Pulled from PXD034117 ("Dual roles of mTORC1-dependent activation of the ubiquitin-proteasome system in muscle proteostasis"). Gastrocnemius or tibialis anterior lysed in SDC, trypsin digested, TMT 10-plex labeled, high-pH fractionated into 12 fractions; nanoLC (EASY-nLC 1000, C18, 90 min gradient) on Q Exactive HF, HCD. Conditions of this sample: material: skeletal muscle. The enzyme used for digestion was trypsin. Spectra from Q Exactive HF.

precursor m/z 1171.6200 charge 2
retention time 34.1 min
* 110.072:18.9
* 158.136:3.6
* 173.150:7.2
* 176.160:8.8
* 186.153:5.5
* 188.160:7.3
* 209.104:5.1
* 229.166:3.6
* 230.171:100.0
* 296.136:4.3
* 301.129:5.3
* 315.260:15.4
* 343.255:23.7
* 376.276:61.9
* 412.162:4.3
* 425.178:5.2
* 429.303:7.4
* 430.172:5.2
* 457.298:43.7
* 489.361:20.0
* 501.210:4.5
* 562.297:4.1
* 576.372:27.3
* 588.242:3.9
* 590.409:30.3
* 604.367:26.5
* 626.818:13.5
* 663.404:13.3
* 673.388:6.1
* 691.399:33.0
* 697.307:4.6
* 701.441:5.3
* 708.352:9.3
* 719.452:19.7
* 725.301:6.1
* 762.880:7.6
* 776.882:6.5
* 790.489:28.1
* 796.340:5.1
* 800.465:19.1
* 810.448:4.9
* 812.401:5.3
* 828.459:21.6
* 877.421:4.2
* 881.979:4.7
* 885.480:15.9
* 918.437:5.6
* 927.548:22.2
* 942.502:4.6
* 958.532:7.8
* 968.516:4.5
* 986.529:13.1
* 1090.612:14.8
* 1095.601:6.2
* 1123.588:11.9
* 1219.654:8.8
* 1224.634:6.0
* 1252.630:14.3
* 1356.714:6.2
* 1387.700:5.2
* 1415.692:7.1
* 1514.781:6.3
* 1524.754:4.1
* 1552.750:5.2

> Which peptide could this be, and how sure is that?
(tmt)-LNFSHGTHEYHAETIK(tmt)
Assignment confidence: high
Other possibilities: none

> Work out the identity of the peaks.
376.276,y1
489.361,y2
590.409,y3
719.452,y4
790.489,y5
927.548,y6
1090.612,y7
1219.654,y8
1356.714,y9
1514.781,y11
343.255,b1
457.298,b2
604.367,b3
691.399,b4
828.459,b5
885.480,b6
986.529,b7
1123.588,b8
562.297,b8^2
1252.630,b9
626.818,b9^2
1415.692,b10
708.352,b10^2
1552.750,b11
776.882,b11^2
812.401,b12^2
701.441,y4-18
673.388,b4-18
810.448,b5-18
968.516,b7-18
918.437,b14-18^2
315.260,a1
429.303,a2
576.372,a3
663.404,a4
800.465,a5
958.532,a7
1224.634,a9
1387.700,a10
1524.754,a11
209.104,HA internal
296.136,HGT internal
301.129,YH internal
412.162,HEY-18 internal
425.178,GTHE internal
430.172,HEY internal
501.210,EYHA internal
110.072,Imm-H
230.171,cleaved tag

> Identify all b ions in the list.
b1, b2, b3, b4, b5, b6, b7, b8, b9, b10, b11 and b12.

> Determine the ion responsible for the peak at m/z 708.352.
m/z 708.352 is due to b10^2, that is, the first 10 residues (LNFSHGTHEY), charge 2+.